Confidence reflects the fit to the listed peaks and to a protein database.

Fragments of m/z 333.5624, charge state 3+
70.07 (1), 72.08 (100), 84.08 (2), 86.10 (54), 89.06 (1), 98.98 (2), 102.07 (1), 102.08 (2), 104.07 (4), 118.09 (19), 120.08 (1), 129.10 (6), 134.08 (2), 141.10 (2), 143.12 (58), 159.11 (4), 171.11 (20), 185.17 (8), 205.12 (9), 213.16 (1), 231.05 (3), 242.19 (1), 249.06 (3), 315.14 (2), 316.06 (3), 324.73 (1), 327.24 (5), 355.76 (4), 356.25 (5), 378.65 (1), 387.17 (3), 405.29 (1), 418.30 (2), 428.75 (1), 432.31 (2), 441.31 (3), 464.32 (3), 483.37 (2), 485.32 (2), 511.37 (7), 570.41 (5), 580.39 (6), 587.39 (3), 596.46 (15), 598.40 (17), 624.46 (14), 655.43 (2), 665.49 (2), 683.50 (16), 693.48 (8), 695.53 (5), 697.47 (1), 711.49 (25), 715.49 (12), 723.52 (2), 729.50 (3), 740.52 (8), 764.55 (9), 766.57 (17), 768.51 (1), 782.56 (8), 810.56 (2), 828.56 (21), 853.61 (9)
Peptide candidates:
- AVIKRLISV	high, 99%
Formula: C46H87N13O11; Calculated monoisotopic mass: 997.6648 Da; Error: +0.6 ppm; Protein match: HBS1-like protein (HBS1L, Q9Y450); Protein positions: 611-619
Fragment assignments: imm(V) 72.08; imm(K-NH3) 84.08; imm(L/I) 86.10; y1 118.09; a2 143.12; b2 171.11; internal VI-CO 185.17; y2 205.12; internal VI 213.16; b8^2+ 441.31; y8^2+ 464.32; internal IKRL 511.37; y5 587.39; y6-H2O 697.47; y6 715.49; y7-H2O 810.56; y7 828.56

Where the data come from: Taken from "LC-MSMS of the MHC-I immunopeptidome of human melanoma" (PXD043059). Taxonomy: Homo sapiens. Recorded for this sample: extract: MHC class I immunoprecipitated peptides. Protease treatment was omitted before the peptides were measured. Data were collected on orbitrap.